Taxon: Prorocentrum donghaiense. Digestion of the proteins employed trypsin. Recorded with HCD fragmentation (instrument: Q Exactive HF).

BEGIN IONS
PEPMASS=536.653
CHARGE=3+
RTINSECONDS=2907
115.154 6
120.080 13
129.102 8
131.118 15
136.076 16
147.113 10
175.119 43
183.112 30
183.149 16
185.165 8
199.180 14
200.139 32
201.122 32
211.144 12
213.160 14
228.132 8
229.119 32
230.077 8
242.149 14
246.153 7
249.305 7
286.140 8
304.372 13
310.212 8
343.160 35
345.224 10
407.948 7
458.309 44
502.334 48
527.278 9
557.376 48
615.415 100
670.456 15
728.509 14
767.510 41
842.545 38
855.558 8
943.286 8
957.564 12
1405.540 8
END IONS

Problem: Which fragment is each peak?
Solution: 175.12 y1; 242.15 b2; 246.15 y2; 286.14 int. ADV; 310.21 int. PLV; 345.22 y3; 458.31 y4; 527.28 b5; 557.38 y5; 670.46 y6; 767.51 y7

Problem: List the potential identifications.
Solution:
1. LQADVLNSPLVLVAR (confidence 99%)